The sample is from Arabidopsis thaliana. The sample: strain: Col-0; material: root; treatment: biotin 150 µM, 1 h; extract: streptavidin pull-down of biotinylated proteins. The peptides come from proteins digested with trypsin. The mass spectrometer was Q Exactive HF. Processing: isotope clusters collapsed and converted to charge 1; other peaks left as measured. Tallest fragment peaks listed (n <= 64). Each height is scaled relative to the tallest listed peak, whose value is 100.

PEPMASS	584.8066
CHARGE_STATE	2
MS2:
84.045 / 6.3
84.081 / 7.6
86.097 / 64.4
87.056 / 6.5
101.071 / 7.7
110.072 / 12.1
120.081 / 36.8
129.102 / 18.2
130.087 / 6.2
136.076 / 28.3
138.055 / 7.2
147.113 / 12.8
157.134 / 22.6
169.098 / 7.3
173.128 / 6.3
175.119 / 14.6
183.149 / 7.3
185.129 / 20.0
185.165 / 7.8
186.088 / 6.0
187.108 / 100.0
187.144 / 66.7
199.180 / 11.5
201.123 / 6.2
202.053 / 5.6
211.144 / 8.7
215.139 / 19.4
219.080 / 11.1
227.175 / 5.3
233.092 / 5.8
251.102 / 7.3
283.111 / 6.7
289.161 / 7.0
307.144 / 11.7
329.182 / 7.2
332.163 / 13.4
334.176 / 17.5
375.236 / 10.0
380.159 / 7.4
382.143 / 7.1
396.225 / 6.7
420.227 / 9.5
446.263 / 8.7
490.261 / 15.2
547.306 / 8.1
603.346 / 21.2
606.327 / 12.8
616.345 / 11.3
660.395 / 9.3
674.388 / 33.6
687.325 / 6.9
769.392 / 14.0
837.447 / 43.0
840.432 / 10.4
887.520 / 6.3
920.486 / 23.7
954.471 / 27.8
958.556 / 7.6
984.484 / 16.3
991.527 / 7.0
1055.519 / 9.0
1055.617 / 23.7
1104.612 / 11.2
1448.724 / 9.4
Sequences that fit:
1) TLNAYSVLC[+57.0215]K: firm
Molecular formula: C51H85N13O16S
Theoretical neutral mass: 1167.5958 Da
Backbone bonds with an ion: 7 of 9
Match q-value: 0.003
Order not fixed by the main ion series: T1-L2, S6-V7
Peak labels:
  147.113 y1
  307.144 y2
  420.227 y3
  606.327 y5
  769.392 y6
  840.432 y7
  954.471 y8
  215.139 b2
  329.182 b3
  129.102 y1-18
  130.087 y1-17
  187.144 a2
  84.081 immonium K-17
  86.097 immonium L/I
  87.056 immonium N
  136.076 immonium Y
Probably co-isolated: IAM[+15.9949]YAIDSLR, charge 2, m/z 584.81; its peaks: y1 175.119, b2 185.129, b3 332.163, y3 375.236, y4 490.261, y5 603.346, y6 674.388, y7 837.447, y8 984.484, y9 1055.519